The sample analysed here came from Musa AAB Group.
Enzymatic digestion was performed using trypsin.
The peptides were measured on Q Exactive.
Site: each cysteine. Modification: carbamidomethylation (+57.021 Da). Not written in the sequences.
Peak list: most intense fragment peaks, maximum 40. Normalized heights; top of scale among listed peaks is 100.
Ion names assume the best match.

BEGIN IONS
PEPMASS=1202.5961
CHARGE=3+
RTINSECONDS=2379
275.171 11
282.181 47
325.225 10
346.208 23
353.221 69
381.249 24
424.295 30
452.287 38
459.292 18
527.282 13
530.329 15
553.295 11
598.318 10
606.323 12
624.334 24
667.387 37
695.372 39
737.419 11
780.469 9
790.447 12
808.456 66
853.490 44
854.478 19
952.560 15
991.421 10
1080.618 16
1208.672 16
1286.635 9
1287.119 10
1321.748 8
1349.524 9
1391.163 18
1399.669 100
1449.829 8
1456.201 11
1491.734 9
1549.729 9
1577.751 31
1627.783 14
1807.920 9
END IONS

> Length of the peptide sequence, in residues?
Residues: 35.

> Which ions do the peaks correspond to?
[(275.171, "y3"), (346.208, "y4"), (459.292, "y5"), (530.329, "y6"), (667.387, "y7"), (853.490, "y9"), (952.560, "y10"), (1080.618, "y11"), (1208.672, "y12"), (1321.748, "y13"), (1449.829, "y14"), (1807.920, "y17"), (1286.635, "y24²⁺"), (1399.669, "y26²⁺"), (1456.201, "y27²⁺"), (1491.734, "y28²⁺"), (1577.751, "y30²⁺"), (282.181, "b3"), (353.221, "b4"), (452.287, "b5"), (624.334, "b7"), (695.372, "b8"), (808.456, "b9"), (1391.163, "y26-NH3²⁺"), (606.323, "b7-H2O"), (790.447, "b9-H2O"), (325.225, "a4"), (381.249, "PIAV internal"), (553.295, "PIAVGD internal")]

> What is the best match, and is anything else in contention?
{"APIAVGDALPEGTLACFDENDQLQQVSVHALAAGK": 0.99}

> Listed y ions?
y3, y4, y5, y6, y7, y9, y10, y11, y12, y13, y14, y17, y24, y26, y27, y28 and y30.

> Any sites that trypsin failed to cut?
It has none.